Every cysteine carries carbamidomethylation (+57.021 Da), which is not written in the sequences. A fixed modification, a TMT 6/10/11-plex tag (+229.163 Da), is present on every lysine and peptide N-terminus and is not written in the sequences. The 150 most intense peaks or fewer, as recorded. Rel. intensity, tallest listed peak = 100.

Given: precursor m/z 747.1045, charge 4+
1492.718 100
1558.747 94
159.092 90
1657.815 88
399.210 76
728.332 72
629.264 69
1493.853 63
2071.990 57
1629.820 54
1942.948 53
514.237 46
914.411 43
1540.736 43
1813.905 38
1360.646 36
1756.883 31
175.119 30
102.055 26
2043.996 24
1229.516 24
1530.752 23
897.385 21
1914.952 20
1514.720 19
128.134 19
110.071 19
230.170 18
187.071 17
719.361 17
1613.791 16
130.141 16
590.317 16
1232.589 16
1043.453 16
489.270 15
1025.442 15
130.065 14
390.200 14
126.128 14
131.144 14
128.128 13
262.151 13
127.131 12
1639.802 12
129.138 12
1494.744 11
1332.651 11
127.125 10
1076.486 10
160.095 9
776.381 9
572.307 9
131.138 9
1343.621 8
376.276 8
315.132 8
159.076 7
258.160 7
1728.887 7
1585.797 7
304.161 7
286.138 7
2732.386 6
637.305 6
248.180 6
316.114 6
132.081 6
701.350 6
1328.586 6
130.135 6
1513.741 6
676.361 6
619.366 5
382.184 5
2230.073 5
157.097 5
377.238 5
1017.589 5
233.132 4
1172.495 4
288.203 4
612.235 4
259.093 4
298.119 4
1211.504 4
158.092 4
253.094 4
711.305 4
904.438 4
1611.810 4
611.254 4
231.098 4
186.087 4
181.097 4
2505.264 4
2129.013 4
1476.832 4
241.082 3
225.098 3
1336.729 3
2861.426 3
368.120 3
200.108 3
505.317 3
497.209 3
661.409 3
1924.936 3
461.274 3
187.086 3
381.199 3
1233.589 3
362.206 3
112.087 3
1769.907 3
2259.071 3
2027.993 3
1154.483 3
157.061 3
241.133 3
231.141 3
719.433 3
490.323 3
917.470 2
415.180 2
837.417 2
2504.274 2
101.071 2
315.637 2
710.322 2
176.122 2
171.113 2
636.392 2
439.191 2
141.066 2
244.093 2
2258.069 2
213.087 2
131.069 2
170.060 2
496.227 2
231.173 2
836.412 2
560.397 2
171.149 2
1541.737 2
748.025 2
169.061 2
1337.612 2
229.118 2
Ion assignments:
175.119,y1 +R
262.151,y2 +S
399.210,y3 +H
200.108,y3 2+
514.237,y4 +D
629.264,y5 +D
315.132,y5 2+
728.332,y6 +V
914.411,y7 +W
1043.453,y8 +E
1172.495,y9 +E
1229.516,y10 +G
1328.586,y11 +V
637.305,y16 3+
390.200,b1 +C
489.270,b2 +V
590.317,b3 +T
719.361,b4 +E
776.381,b5 +G
904.438,b6 +Q
1076.486,b8 +GD
1232.589,b9 +R
1360.646,b10 +Q
1558.747,b12 +PT
1657.815,b13 +V
1756.883,b14 +V
1813.905,b15 +G
1942.948,b16 +E
2071.990,b17 +E
2258.069,b18 +W
158.092,y1-NH3
381.199,y3-H2O
382.184,y3-NH3
496.227,y4-H2O
497.209,y4-NH3
611.254,y5-H2O
612.235,y5-NH3
710.322,y6-H2O
711.305,y6-NH3
897.385,y7-NH3
1025.442,y8-H2O
1154.483,y9-H2O
1211.504,y10-H2O
572.307,b3-H2O
701.350,b4-H2O
1343.621,b10-NH3
1540.736,b12-H2O
1639.802,b13-H2O
1924.936,b16-H2O
362.206,a1
461.274,a2
1332.651,a10
1530.752,a12
1629.820,a13
1728.887,a14
1914.952,a16
2043.996,a17
2230.073,a18
157.097,internal-VG
159.076,internal-EG-CO
169.061,internal-EG-H2O
186.087,internal-GQ
187.071,internal-EG
213.087,internal-TE-H2O
225.098,internal-HS
231.098,internal-TE
241.082,internal-EE-H2O
253.094,internal-DH
259.093,internal-EE
286.138,internal-VGE
316.114,internal-GEE
368.120,internal-DDH
415.180,internal-VGEE
101.071,imm Q
102.055,imm E
110.071,imm H
112.087,imm R-NH3
159.092,imm W
230.170,intact tag
126.128,tag reporter
127.125,tag reporter
127.131,tag reporter
128.128,tag reporter
128.134,tag reporter
129.138,tag reporter
130.135,tag reporter
130.141,tag reporter
131.138,tag reporter
131.144,tag reporter
160.095,imm W iso1
176.122,y1 iso1
231.173,intact tag iso1
315.637,y5 2+ iso1
1233.589,b9 iso1
1541.737,b12-H2O iso1
2259.071,b18 iso1
Interpretation: CVTEGQGDRQPTVVGEEWVDDHSR - 0.99
Mass error: +0.1 ppm | Backbone bonds with an ion: 21 of 23 | Protein match: Cornulin (CRNN, Q9UBG3) | Order not fixed by the main ion series: G7-D8, P11-T12

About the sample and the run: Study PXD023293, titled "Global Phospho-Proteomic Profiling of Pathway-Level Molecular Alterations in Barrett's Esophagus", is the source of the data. The biological material was derived from Homo sapiens. Sample conditions: material: esophageal biopsy; multiplexed: Barrett's esophagus, paired adjacent normal and non-Barrett's control biopsies. The peptides come from proteins digested with trypsin. Data acquired on Q Exactive HF-X. The software merged each recognised isotope cluster into one peak at charge 1.